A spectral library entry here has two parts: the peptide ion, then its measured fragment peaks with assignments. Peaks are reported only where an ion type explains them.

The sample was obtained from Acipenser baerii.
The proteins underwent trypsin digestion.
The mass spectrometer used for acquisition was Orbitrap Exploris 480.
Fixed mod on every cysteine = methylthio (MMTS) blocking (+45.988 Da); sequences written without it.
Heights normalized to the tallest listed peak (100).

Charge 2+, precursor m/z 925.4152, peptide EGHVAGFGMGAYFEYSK
    110.07	75 <H immonium>
    120.08	30 <F immonium>
    136.08	41 <Y immonium>
    147.11	25 <y1>
    195.09	4 <int GH>
    209.14	10 <int HV-CO>
    234.14	21 <y2>
    237.13	10 <int HV>
    306.12	26 <b3-H2O>
    324.13	100 <b3>
    395.21	16 <a4>
    397.20	26 <y3>
    405.19	12 <b4-H2O>
    423.20	29 <b4>
    440.18	5 <int YFE>
    494.24	20 <b5>
    526.25	16 <y4>
    551.26	11 <b6>
    673.32	27 <y5>
    698.33	13 <b7>
    755.34	10 <b8>
    836.38	18 <y6>
    964.44	17 <y8>
    996.42	8 <b11-H2O>
    1014.45	19 <b11>
    1095.50	9 <y9>
    1152.49	32 <y10>
    1299.57	15 <y11>
    1324.59	7 <b13>
    1356.59	41 <y12>
    1427.63	65 <y13>
    1453.63	11 <b14>
    1526.71	15 <y14>
Assignment confidence: 99%

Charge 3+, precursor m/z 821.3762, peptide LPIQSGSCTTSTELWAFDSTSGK
    120.08	82 <F immonium>
    147.11	44 <y1>
    159.09	86 <W immonium>
    204.13	16 <y2>
    291.17	20 <y3>
    339.20	11 <int PIQ>
    392.21	10 <y4>
    479.25	34 <y5>
    594.27	35 <y6>
    612.28	13 <y11-NH3++>
    741.34	68 <y7>
    812.38	100 <y8>
    832.38	19 <b8>
    915.39	59 <b9-H2O>
    933.42	26 <b9>
    998.46	85 <y9>
    1016.46	39 <b10-H2O>
    1111.53	40 <y10>
    1204.54	13 <b12-H2O>
    1240.60	24 <y11>
    1351.60	16 <b13>
Assignment confidence: 99%

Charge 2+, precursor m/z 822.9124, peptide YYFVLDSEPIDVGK
    120.08	62 <F immonium>
    136.08	100 <Y immonium>
    147.11	18 <y1>
    204.13	17 <y2>
    219.15	23 <int FV-CO>
    247.14	12 <int FV>
    299.14	88 <a2>
    327.13	84 <b2>
    410.21	6 <int YFV>
    418.23	19 <y4>
    425.24	10 <int PIDV>
    474.20	40 <b3>
    545.27	7 <a4>
    573.28	6 <b4>
    628.37	68 <y6>
    844.45	30 <y8>
    959.47	44 <y9>
    1054.54	6 <y10-H2O>
    1072.55	55 <y10>
    1171.62	21 <y11>
    1318.68	21 <y12>
Assignment confidence: 99%